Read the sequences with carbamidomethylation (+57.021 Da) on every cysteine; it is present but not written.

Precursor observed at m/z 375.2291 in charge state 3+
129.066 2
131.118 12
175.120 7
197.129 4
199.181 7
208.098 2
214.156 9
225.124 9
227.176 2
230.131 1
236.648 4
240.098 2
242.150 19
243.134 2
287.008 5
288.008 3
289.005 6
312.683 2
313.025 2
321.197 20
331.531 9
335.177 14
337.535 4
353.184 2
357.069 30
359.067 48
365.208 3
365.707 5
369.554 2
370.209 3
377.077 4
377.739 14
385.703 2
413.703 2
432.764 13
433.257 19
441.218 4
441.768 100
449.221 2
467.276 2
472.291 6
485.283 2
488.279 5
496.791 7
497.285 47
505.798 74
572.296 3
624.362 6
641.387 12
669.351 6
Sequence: IQQIPNVRR - 0.99
PTMs: none
Calculated mass: 1122.6622 Da
Error: +2.9 ppm
Bonds covered: 5 of 8
Taxon: Homo sapiens
Measured neutral mass: 1122.665 Da
Fragment annotation:
| m/z | ion |
|---|---|
| 175.120 | y_1 |
| 214.156 | a_2 |
| 225.124 | b_2-NH3 |
| 242.150 | b_2 |
| 312.683 | y_5-NH3^2+ |
| 321.197 | y_5^2+ |
| 337.535 | y_8^3+ |
| 353.184 | b_3-NH3 |
| 369.554 | p-NH3^3+ |
| 370.209 | b_3 |
| 377.739 | y_6^2+ |
| 433.257 | y_7-NH3^2+ |
| 441.768 | y_7^2+ |
| 467.276 | int(PNVR) |
| 497.285 | y_8-NH3^2+ |
| 505.798 | y_8^2+ |
| 624.362 | y_5-NH3 |
| 641.387 | y_5 |

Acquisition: Organism: Homo sapiens. The proteins had been digested by trypsin. Frag. method: HCD.